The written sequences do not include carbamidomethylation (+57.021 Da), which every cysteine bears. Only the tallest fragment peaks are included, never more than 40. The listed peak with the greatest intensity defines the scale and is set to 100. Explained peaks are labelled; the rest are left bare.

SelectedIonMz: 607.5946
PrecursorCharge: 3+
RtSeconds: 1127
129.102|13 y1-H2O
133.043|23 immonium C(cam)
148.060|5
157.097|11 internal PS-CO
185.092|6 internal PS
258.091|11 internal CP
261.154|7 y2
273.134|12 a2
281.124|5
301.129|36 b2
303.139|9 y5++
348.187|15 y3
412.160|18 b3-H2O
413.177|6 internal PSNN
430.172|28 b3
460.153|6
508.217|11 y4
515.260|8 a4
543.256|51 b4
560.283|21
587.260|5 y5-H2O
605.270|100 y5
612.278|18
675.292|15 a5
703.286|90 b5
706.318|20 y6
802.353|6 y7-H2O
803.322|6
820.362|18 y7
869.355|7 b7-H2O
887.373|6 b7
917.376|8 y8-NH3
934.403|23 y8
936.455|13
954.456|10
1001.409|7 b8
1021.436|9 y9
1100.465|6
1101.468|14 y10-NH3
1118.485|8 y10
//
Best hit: HYELCPSNNTPCSNK
Est. probability: 0.99
Modifications: only the fixed ones
Chemical formula: C74H113N23O27S2
Bond coverage: 12 of 14
From protein: Uncharacterized protein (SMACR_05495, A0A8S8ZTU5)
Location: 167-181
Protein's organism: Sordaria macrospora
Observed mass: 1819.762 Da

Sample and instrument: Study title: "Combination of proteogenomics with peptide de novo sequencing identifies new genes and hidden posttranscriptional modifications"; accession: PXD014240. Sample species: Sordaria macrospora. Recorded for this sample: strain: R19027 (wild type); genotype: wild type; genome: PRJNA391581; material: mycelium; time: 7 days; medium: BMM liquid medium; method: trypsin digestion, pH 8. Digestion of the proteins employed trypsin.